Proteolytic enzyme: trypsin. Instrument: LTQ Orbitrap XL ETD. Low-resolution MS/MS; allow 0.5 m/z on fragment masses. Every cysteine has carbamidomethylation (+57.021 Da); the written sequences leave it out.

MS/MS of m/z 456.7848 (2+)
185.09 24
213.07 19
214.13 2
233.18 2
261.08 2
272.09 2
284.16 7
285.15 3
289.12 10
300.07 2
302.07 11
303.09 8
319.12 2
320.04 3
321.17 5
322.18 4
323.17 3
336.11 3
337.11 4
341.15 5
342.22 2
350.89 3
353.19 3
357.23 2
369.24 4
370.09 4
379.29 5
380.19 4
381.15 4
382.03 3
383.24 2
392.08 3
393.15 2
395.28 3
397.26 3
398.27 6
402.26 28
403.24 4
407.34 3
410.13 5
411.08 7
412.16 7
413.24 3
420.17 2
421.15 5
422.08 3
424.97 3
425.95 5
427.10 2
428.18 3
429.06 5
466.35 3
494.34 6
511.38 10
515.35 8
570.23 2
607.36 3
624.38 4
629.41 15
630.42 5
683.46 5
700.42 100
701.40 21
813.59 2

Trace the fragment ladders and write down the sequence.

The precursor, m/z 456.7848 with charge state 2+, has neutral mass 911.555 Da.

Series: y; read from: C-terminus; start: water plus a proton (19.018):
y2 289.12: +270.10 = possibly N + R
y3 402.26: +113.14 = L/I
y4 515.35: +113.09 = L/I
y5 629.41: +114.06 = N
y6 700.42: +71.01 = A
y7 813.59: +113.17 = L/I
Last y ion to MH+: 98.97 = V

For the b series, read from the N-terminus and start from a proton (1.007):
b2 213.07: +212.06 = possibly D + P, or L/I + V
b3 284.16: +71.09 = A
b4 398.27: +114.11 = N
b5 511.38: +113.11 = L/I
b6 624.38: +113.00 = L/I
Step from the last b ion to MH+ less water: 270.17 = possibly N + R

Putting the steps together: VLANLL<gap 270.10>. This is not a full sequence. L stands for leucine or isoleucine, which have the same mass.

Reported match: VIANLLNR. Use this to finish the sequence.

Gap 270.10 -> NR (270.144)
Whole peptide: calculated 911.555 Da, measured 911.555.

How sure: firm
What each peak is:
a2 185.09
b2 213.07
b3 284.16
y2 289.12
b4 398.27
y3 402.26
y3 13C 403.24
b5-NH3 494.34
b5 511.38
y4 515.35
b6-NH3 607.36
b6 624.38
y5 629.41
y5 13C 630.42
y6 700.42
y6 13C 701.40
y7 813.59